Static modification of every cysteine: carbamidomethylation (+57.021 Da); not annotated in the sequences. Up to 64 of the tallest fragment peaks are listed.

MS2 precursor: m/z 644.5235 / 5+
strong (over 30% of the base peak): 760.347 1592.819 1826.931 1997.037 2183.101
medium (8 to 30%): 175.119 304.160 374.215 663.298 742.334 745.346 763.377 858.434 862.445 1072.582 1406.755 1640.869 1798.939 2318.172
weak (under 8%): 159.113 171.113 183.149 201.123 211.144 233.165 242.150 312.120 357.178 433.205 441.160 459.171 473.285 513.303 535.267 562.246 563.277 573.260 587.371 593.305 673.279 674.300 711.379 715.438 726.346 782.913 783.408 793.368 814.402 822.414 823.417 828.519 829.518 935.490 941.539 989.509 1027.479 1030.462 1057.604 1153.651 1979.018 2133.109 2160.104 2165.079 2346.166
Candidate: ADFREPNAEVPRPIPHIGADYIPTEEER, fairly confident, 90%
Mods: none; Molecular formula: C142H216N40O46; Calculated monoisotopic mass: 3217.5792 Da; Precursor mass error: +0.6 ppm; Matched intensity: 63%; Bonds covered: 13 of 27; Order taken from the database: A1-A8, V10-I14, P15-H16, I17-G18, A19-D20
Labelled peaks: 2183.101 [b20]; 760.347 [y6]; 1997.037 [b18]; 1826.931 [b16]; 1592.819 [b14]; 663.298 [y5]; 2318.172 [y20]; 742.334 [y6-H2O]; 1798.939 [a16]; 175.119 [y1]; 304.160 [y2]; 562.246 [y4]; 357.178 [IGAD internal]; 2165.079 [b20-H2O]; 433.205 [y3]; 2346.166 [b21]; 242.150 [IGA internal]; 1030.462 [b9]; 211.144 [PI internal]; 183.149 [PI-CO internal]; 1979.018 [b18-H2O]; 171.113 [IG internal]

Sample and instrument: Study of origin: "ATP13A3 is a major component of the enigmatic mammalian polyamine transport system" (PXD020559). Taxonomy: Cricetulus griseus. Sample details: strain: CHO cells; material: cells; extract: membrane fraction. Protein cleavage by trypsin. The mass spectrometer used for acquisition was Q Exactive HF. Fragment peaks have been charge-reduced to 1+ wherever their charge could be determined.